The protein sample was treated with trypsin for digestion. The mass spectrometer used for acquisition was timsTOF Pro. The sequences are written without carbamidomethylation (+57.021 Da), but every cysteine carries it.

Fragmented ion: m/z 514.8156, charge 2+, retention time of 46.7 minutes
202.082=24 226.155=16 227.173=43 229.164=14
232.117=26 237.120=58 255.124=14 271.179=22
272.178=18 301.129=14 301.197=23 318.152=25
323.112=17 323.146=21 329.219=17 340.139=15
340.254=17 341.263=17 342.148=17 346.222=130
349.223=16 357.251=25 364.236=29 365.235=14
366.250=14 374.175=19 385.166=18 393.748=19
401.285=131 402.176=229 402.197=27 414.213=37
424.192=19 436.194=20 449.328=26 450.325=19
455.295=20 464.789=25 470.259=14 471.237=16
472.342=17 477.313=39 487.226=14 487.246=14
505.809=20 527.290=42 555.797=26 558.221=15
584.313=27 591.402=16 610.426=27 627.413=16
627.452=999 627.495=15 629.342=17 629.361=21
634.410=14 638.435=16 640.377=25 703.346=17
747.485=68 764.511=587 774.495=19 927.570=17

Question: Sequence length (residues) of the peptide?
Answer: A total of 8 residues.

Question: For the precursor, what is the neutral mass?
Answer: Taking the proton mass 1.00728 off the m/z and then multiplying by 2 gives 1027.617 Da.

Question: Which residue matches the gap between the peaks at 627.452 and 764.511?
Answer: With a residue mass of 137.059, histidine (H) matches the gap of 137.059.

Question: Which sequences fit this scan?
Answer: TYHLLIIR
Conf.: very likely, 95%

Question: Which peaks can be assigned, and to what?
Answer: 227.173 [int. LL], 237.120 [a2], 301.129 [int. YH], 401.285 [y3], 402.176 [b3], 414.213 [int. YHL], 477.313 [int. HLLI], 505.809 [precursor-H2O++], 610.426 [y5-NH3], 627.452 [y5], 747.485 [y6-NH3], 764.511 [y6], 927.570 [y7]

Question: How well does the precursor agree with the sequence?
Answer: m/z calculated: 514.8162. Resulting error: -1.2 ppm.

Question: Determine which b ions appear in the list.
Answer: b3.

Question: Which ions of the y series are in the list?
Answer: y3, y5, y6 and y7.

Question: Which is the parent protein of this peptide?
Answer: Complement component C7 (A0A5Q2U7Y1, Cyprinus carpio), residues 284 to 291 (shared; other genes: 17).